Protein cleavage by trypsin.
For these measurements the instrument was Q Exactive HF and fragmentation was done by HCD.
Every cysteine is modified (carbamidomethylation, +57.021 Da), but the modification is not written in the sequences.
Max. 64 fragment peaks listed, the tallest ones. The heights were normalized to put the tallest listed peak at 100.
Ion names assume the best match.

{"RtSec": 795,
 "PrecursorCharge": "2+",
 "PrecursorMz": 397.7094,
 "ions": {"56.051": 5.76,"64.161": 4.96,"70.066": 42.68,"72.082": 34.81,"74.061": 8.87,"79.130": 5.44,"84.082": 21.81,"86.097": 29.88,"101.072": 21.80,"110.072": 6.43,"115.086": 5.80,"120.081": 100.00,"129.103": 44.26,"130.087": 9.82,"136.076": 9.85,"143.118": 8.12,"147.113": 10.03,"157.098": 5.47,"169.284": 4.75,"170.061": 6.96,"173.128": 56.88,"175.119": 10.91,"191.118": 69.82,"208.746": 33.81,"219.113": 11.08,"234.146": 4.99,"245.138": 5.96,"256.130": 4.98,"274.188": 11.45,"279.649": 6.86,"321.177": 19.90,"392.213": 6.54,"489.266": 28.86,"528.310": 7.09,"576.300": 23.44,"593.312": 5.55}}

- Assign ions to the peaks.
  y1 +K 147.11
y2 +S 234.15
y3 +S 321.18
y4 +A 392.21
y5 +P 489.27
y5++ 245.14
y6 +S 576.30
b2 +AF 219.11
y1-H2O 129.10
y1-NH3 130.09
y6-H2O++ 279.65
a2 191.12
int SPA 256.13
Imm-P 70.07
Imm-K-NH3 84.08
Imm-F 120.08

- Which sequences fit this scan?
  AFSPASSK
Match confidence: 99%

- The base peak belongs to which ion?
  m/z 120.081 is Imm-F: the immonium ion of phenylalanine.

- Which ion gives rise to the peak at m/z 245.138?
  The peak at m/z 245.138 is assigned to y5++, which represents the last 5 residues (PASSK), charge 2+.

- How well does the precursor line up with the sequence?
  The error is +9.1 ppm, given a calculated m/z of 397.7058.

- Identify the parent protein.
  Laminin subunit alpha 5 (LAMA5, A0ABI7WF80), residues 2471 to 2478.